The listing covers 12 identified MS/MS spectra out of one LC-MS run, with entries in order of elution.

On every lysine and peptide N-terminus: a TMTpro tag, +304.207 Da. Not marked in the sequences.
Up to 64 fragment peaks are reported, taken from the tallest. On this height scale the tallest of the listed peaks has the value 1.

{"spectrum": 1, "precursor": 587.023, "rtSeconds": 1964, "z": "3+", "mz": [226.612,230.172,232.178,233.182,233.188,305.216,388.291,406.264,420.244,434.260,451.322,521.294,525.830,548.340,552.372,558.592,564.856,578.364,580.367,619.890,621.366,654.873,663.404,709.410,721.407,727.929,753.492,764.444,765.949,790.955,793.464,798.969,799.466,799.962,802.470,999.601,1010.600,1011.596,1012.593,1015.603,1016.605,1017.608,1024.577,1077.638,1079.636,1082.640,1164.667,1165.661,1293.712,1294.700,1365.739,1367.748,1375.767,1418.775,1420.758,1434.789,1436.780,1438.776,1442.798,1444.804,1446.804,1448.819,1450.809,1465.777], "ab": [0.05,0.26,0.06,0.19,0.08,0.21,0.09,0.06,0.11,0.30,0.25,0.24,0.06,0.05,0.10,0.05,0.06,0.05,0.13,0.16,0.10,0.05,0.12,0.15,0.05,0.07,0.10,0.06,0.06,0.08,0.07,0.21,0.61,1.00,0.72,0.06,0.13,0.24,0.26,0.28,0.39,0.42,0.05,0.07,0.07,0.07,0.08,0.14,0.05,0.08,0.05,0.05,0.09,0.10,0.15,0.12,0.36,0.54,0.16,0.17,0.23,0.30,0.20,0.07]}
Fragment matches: 451.322 is y1 +K, 580.367 is y2 +E, 709.410 is y3 +E, 619.890 is y5 2+ +PK, 663.404 is y6 2+ +S, 434.260 is b1 +E, 521.294 is b2 +S, 525.830 is b4 2+ +PK, 654.873 is b6 2+ +EE, 406.264 is a1, 305.216 is intact tag
First choice: ESPKEEK
Match probability: 0.90
Elemental formula: C59[13C]21H134N12[15N]6O24
Monoisotopic mass: 1758.0345 Da
Backbone bonds with an ion: 5 of 6
Protein's organism: Mus musculus
Stretches of unproven order: P3-K4

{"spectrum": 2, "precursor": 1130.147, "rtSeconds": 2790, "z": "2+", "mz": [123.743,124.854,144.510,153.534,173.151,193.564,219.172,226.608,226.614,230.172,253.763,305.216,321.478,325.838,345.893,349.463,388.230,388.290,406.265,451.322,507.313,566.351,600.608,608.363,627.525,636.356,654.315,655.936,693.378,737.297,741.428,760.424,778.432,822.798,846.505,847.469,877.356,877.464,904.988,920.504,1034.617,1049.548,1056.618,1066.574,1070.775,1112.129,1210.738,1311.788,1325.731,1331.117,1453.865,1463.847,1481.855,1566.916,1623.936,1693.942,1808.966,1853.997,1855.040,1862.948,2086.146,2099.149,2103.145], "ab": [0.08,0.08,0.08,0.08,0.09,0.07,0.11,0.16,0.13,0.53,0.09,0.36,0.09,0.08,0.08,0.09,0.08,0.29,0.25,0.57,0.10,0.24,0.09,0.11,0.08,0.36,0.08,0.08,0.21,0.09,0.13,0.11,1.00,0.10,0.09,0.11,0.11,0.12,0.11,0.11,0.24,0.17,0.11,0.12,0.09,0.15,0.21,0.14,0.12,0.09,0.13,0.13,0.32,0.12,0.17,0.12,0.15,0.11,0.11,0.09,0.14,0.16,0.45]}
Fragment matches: 451.322 is y1 +K, 566.351 is y2 +D, 778.432 is y4 +PD, 1210.738 is y5 +K, 1311.788 is y6 +T, 1566.916 is y9 +PSA, 1623.936 is y10 +G, 406.265 is b1 +T, 507.313 is b2 +T, 636.356 is b3 +E, 693.378 is b4 +G, 877.464 is b6 +PS, 1049.548 is b8 +AT, 1481.855 is b9 +K, 741.428 is b9 2+, 1693.942 is b11 +PD, 847.469 is b11 2+, 1808.966 is b12 +D, 904.988 is b12 2+, 760.424 is y4-H2O, 1463.847 is b9-H2O, 608.363 is a3, 1453.865 is a9, 305.216 is intact tag
First choice: TTEGPSATKPDDK
Match probability: 0.99
Elemental formula: C79[13C]21H166N18[15N]6O33
Monoisotopic mass: 2258.2576 Da
Backbone bonds with an ion: 10 of 12
Protein's organism: Mus musculus
Stretches of unproven order: P5-S6, P10-D11

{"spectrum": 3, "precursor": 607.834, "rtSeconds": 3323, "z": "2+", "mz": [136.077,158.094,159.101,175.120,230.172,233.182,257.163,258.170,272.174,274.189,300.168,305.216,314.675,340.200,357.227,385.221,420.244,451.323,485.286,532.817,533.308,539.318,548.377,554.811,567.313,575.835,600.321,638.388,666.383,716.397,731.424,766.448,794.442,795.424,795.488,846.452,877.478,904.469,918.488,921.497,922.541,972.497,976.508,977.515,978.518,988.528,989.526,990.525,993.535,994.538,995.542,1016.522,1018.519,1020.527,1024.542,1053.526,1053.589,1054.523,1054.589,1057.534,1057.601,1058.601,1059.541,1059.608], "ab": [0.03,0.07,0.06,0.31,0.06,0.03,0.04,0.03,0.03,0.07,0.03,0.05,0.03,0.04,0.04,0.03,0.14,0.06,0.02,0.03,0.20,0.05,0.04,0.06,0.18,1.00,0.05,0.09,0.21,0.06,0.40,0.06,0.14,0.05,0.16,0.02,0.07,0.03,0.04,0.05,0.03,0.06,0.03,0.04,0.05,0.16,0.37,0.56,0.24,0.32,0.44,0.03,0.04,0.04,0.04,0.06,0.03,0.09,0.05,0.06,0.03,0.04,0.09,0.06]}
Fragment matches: 175.120 is y1 +R, 274.189 is y2 +V, 795.424 is y6, 420.244 is b1 +D, 567.313 is b2 +F, 666.383 is b3 +V, 794.442 is b4 +Q, 158.094 is y1-NH3, 257.163 is y2-NH3, 357.227 is y3-CH4SO, 485.286 is y4-CH4SO, 731.424 is y6-CH4SO, 877.478 is b5-CH4SO, 539.318 is a2, 638.388 is a3, 766.448 is a4, 575.835 is prec-CH4SO 2+, 305.216 is intact tag
First choice: DFVQM(+15.99)VR
Match probability: 0.99
Elemental formula: C47[13C]7H88N12[15N]2O15S
Monoisotopic mass: 1213.6450 Da
Backbone bonds with an ion: 6 of 6
Protein's organism: Mus musculus
Stretches of unproven order: none

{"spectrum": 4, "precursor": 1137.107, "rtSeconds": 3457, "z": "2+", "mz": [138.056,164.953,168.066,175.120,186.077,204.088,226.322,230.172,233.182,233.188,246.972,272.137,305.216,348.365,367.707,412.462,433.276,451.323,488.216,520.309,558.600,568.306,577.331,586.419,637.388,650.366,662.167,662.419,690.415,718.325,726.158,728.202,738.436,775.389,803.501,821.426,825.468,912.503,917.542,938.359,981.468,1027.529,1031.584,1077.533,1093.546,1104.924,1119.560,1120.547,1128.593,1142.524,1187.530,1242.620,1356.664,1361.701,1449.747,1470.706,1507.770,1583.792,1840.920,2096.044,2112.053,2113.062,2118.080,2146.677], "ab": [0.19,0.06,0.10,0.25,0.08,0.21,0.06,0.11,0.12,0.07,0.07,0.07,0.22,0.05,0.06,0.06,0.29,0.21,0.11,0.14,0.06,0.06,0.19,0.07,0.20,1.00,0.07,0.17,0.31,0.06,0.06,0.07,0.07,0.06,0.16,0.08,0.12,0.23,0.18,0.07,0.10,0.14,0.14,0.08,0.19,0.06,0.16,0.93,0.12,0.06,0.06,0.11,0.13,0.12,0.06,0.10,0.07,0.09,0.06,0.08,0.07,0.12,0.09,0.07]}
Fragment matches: 451.323 is y1 +K, 637.388 is y3 +GE, 738.436 is y4 +T, 825.468 is y5 +S, 912.503 is y6 +S, 1027.529 is y7 +D, 1242.620 is y9 +SQ, 1356.664 is y10 +N, 1470.706 is y11 +N, 1583.792 is y12 +L, 1840.920 is y15 +SGI, 433.276 is b1 +Q, 520.309 is b2 +S, 577.331 is b3 +G, 690.415 is b4 +I, 803.501 is b5 +L, 917.542 is b6 +N, 1031.584 is b7 +N, 1361.701 is b10 +SQD, 662.419 is a4, 1128.593 is prec-NH3 2+, 305.216 is intact tag
First choice: QSGILNNSQDSSTGEK
Match probability: 0.99
Elemental formula: C81[13C]14H159N23[15N]4O36
Monoisotopic mass: 2272.1792 Da
Backbone bonds with an ion: 13 of 15
Protein's organism: Mus musculus
Stretches of unproven order: S8-Q9, G14-E15

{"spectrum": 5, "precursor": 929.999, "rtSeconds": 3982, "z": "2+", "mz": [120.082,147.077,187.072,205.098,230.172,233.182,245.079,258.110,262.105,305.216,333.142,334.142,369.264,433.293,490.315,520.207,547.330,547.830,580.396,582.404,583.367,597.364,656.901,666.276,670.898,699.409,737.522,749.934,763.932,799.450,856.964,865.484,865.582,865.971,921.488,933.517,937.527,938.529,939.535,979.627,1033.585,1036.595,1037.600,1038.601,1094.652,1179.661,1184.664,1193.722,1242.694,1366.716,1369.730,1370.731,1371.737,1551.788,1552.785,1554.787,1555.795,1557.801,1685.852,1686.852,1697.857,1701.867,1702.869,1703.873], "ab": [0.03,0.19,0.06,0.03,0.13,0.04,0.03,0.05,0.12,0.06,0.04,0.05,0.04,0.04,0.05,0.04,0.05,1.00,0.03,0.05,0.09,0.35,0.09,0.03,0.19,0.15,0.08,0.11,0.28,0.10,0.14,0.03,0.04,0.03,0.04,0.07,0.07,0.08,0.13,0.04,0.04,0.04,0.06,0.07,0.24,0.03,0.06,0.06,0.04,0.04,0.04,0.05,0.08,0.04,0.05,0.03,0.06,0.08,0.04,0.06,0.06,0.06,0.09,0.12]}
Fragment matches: 147.077 is y1 +Q, 262.105 is y2 +D, 333.142 is y3 +A, 666.276 is y6 +FGE, 737.522 is b1 +K, 865.582 is b2 +Q, 979.627 is b3 +N, 1094.652 is b4 +D, 1193.722 is b5 +V, 597.364 is b5 2+, 670.898 is b6 2+ +F, 699.409 is b7 2+ +G, 763.932 is b8 2+ +E, 799.450 is b9 2+ +A, 856.964 is b10 2+ +D, 245.079 is y2-NH3, 921.488 is prec-NH3 2+, 258.110 is int(GEA), 334.142 is int(FGE), 120.082 is imm. F, 305.216 is intact tag
First choice: KQNDVFGEADQ
Match probability: 0.99
Elemental formula: C68[13C]14H129N17[15N]4O27
Monoisotopic mass: 1857.9718 Da
Backbone bonds with an ion: 10 of 10
Protein's organism: Mus musculus
Stretches of unproven order: none

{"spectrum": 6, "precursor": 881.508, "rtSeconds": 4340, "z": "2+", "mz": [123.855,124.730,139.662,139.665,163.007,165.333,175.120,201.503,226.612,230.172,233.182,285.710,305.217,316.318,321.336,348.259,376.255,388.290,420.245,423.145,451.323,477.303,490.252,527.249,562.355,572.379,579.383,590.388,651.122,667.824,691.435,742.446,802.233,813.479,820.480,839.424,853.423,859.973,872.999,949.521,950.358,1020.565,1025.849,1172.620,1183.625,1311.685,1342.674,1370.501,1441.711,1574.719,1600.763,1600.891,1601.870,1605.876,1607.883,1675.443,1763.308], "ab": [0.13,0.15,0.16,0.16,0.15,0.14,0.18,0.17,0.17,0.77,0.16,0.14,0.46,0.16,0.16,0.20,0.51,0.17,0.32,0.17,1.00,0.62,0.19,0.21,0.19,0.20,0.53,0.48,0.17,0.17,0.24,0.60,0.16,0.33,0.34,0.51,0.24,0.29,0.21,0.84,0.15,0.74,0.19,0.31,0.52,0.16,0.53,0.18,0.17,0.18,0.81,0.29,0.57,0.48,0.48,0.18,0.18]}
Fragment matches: 451.323 is y1 +K, 579.383 is y2 +Q, 742.446 is y3 +Y, 813.479 is y4 +A, 1172.620 is y7 +TEE, 376.255 is b1 +A, 477.303 is b2 +T, 590.388 is b3 +I, 691.435 is b4 +T, 820.480 is b5 +E, 949.521 is b6 +E, 1020.565 is b7 +A, 1183.625 is b8 +Y, 1311.685 is b9 +Q, 562.355 is y2-NH3, 572.379 is b3-H2O, 348.259 is a1, 305.217 is intact tag
First choice: ATITEEAYQK
Match probability: 0.99
Elemental formula: C66[13C]14H130N14[15N]4O25
Monoisotopic mass: 1760.9806 Da
Backbone bonds with an ion: 9 of 9
Protein's organism: Mus musculus
Stretches of unproven order: none

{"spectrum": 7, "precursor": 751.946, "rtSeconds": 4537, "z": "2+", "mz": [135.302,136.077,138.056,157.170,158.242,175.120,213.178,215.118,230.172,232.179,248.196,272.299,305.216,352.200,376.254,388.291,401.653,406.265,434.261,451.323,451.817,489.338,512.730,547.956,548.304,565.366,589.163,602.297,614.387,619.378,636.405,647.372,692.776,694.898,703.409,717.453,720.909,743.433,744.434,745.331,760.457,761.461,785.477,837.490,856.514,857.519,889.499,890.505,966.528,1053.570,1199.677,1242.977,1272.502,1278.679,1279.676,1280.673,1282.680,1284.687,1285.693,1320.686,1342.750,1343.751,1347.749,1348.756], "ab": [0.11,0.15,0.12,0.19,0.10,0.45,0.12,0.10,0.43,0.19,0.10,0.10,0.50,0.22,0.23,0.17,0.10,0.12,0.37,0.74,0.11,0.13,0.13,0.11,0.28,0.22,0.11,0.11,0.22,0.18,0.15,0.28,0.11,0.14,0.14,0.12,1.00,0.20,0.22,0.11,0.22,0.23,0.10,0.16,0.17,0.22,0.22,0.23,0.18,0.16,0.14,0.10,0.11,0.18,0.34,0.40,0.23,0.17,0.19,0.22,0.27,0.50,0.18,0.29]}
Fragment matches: 451.323 is y1 +K, 614.387 is y2 +Y, 743.433 is y3 +E, 856.514 is y4 +I, 434.261 is b1 +E, 548.304 is b2 +N, 647.372 is b3 +V, 760.457 is b4 +I, 889.499 is b5 +E, 406.265 is a1, 619.378 is a3, 136.077 is imm. Y, 305.216 is intact tag, 890.505 is b5 iso1
First choice: ENVIEYK
Match probability: 0.99
Elemental formula: C56[13C]14H113N11[15N]4O20
Monoisotopic mass: 1501.8637 Da
Backbone bonds with an ion: 6 of 6
Protein's organism: Mus musculus
Stretches of unproven order: none

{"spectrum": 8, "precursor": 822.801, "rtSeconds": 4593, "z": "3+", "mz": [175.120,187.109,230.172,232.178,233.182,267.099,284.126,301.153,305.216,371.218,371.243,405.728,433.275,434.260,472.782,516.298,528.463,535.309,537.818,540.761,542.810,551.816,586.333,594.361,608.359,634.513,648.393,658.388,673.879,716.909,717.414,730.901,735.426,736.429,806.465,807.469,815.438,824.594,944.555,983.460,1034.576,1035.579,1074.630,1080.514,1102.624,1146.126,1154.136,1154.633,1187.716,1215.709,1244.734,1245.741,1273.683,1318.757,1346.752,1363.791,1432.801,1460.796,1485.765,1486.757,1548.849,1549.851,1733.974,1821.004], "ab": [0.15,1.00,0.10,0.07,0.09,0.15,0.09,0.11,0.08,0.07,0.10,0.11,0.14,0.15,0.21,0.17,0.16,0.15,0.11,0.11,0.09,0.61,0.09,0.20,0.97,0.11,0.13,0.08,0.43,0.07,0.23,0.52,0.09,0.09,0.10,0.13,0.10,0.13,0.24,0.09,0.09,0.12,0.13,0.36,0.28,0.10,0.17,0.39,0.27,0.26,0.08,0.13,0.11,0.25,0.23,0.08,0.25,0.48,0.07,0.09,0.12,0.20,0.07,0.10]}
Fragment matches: 175.120 is y1 +R, 371.243 is y3 +PV, 586.333 is y5 +NT, 1244.734 is y8 +PKE, 716.909 is y10 2+ +TS, 434.260 is b1 +E, 535.309 is b2 +T, 648.393 is b3 +I, 735.426 is b4 +S, 806.465 is b5 +A, 1034.576 is b7 +ID, 717.414 is b4-H2O, 305.216 is intact tag
First choice: ETISAIDTSPKENTPVR
Match probability: 0.90
Elemental formula: C94[13C]14H182N24[15N]4O36
Monoisotopic mass: 2465.3623 Da
Backbone bonds with an ion: 10 of 16
Protein's organism: Mus musculus
Stretches of unproven order: I6-D7, T8-S9, P10-E12, N13-T14, P15-V16

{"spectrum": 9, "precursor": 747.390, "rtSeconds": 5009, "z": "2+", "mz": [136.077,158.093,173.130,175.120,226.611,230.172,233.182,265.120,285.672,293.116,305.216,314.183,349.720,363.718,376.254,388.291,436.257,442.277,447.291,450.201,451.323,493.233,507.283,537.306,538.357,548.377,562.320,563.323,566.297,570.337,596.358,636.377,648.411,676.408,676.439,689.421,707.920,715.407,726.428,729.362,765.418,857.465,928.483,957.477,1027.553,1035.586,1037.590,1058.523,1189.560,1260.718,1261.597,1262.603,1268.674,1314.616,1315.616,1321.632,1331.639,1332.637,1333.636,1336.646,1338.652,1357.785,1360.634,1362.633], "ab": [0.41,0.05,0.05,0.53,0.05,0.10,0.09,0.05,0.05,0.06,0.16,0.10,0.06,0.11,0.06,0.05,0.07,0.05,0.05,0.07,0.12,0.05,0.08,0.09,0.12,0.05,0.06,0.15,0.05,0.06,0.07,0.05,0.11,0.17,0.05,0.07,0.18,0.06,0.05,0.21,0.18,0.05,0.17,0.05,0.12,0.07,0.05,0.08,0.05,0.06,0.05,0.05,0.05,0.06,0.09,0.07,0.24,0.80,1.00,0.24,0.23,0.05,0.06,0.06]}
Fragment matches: 175.120 is y1 +R, 566.297 is y4 +VYE, 729.362 is y5 +Y, 957.477 is y7 +VE, 1058.523 is y8 +T, 436.257 is b1 +M, 537.306 is b2 +T, 636.377 is b3 +V, 765.418 is b4 +E, 928.483 is b5 +Y, 1027.553 is b6 +V, 158.093 is y1-NH3, 450.201 is y3-NH3, 493.233 is int(TVEY), 136.077 is imm. Y, 305.216 is intact tag
First choice: MTVEYVYER
Match probability: 0.99
Elemental formula: C61[13C]7H105N13[15N]2O20S
Monoisotopic mass: 1492.7557 Da
Backbone bonds with an ion: 7 of 8
Protein's organism: Mus musculus
Stretches of unproven order: Y7-E8

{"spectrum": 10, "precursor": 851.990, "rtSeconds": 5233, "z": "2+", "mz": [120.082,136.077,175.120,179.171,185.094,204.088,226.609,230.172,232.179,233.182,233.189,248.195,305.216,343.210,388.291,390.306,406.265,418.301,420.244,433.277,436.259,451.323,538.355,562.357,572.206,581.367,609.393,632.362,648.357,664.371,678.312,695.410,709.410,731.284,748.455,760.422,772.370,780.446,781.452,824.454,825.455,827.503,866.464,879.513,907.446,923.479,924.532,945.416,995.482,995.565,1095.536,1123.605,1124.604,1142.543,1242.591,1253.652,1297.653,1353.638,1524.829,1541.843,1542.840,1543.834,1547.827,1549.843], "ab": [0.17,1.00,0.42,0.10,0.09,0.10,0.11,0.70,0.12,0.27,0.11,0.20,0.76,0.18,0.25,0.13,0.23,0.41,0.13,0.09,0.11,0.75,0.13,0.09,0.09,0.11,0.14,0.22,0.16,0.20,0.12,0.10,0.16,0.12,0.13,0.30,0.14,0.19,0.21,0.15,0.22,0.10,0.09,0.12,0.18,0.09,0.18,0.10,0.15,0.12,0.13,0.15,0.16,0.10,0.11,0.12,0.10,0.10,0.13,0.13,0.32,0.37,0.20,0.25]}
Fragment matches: 451.323 is y1 +K, 709.410 is y3 +EE, 780.446 is y4 +A, 879.513 is y5 +V, 418.301 is b1 +L, 581.367 is b2 +Y, 695.410 is b3 +N, 824.454 is b4 +E, 1123.605 is b7 +VAE, 562.357 is y2-H2O, 390.306 is a1, 136.077 is imm. Y, 305.216 is intact tag, 1124.604 is b7 iso1
First choice: LYNEVAEEK
Match probability: 0.90
Elemental formula: C64[13C]14H125N13[15N]4O24
Monoisotopic mass: 1701.9434 Da
Backbone bonds with an ion: 8 of 8
Protein's organism: Mus musculus
Stretches of unproven order: none

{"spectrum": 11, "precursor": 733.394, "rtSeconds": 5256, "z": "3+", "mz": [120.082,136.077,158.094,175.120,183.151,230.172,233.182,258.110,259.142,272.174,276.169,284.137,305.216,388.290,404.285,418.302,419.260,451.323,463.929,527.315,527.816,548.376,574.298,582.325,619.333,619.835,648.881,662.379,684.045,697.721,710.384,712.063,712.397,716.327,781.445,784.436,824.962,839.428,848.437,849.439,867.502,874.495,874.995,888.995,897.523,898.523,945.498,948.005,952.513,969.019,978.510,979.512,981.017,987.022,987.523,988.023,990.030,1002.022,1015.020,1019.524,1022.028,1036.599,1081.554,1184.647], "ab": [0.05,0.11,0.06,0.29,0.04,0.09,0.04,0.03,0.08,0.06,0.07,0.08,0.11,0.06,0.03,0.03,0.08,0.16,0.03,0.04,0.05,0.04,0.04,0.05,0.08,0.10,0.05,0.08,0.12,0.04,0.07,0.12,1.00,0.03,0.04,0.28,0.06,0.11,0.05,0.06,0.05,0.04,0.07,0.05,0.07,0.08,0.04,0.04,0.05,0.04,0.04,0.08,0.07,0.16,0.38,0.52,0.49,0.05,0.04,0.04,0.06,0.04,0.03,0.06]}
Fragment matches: 175.120 is y1 +R, 276.169 is y2 +T, 848.437 is y7, 419.260 is b1 +N, 582.325 is b2 +Y, 710.384 is b3 +Q, 839.428 is b4 +E, 952.513 is b5 +L, 1081.554 is b6 +E, 619.333 is b7 2+ +R, 158.094 is y1-NH3, 259.142 is y2-NH3, 574.298 is y5-CH4SO, 784.436 is y7-CH4SO, 897.523 is y8-CH4SO, 712.063 is prec-CH4SO 3+, 136.077 is imm. Y, 305.216 is intact tag, 619.835 is b7 2+ iso1
First choice: NYQELERIPLSQM(+15.99)TR
Match probability: 0.99
Elemental formula: C88[13C]7H157N25[15N]2O30S
Monoisotopic mass: 2197.1486 Da
Backbone bonds with an ion: 10 of 14
Protein's organism: Mus musculus
Stretches of unproven order: P9-M13

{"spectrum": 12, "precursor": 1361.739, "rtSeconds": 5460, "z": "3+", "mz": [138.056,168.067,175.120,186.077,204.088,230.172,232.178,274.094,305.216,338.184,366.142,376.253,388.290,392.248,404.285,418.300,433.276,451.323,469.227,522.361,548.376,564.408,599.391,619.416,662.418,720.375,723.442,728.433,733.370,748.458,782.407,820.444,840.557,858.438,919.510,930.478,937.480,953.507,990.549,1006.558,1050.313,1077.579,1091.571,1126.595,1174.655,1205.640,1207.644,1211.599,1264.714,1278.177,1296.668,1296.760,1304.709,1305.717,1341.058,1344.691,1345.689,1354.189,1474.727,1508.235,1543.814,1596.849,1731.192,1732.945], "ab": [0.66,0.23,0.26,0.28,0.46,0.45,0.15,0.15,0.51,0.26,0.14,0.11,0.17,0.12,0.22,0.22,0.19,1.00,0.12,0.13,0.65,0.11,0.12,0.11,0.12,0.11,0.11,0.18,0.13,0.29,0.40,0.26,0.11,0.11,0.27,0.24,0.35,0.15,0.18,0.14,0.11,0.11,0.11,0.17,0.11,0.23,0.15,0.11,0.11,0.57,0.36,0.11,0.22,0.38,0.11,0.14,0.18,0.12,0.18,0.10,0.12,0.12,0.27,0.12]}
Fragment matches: 451.323 is y1 +K, 548.376 is y2 +P, 662.418 is y3 +N, 1006.558 is y12 2+, 392.248 is b1 +S, 820.444 is b5, 919.510 is b6 +V, 990.549 is b7 +A, 1077.579 is b8 +S, 1205.640 is b9 +Q, 1304.709 is b10 +V, 305.216 is intact tag
First choice: SLEGEVASQVPNTLNEVTPEKLDM(+15.99)TNNPK
Match probability: 0.90
Elemental formula: C157[13C]21H295N39[15N]6O60S
Monoisotopic mass: 4082.1663 Da
Backbone bonds with an ion: 11 of 28
Protein's organism: Mus musculus
Stretches of unproven order: L2-E5, P11-V17, T18-N26

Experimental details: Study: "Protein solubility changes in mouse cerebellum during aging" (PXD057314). Species: Mus musculus. The study examines how protein solubility in mouse cerebellum changes with age, profiling soluble and insoluble (insolubilome) tissue fractions. Samples were pooled in one 18-plex TMT set, and each run is one basic pH reverse phase fraction of that pooled mix. Conditions of this sample: run type: fraction series; material: cerebellum; fraction: 64. Digest: trypsin. The measurements used Orbitrap Exploris 480 as the mass spectrometer and HCD for fragmentation.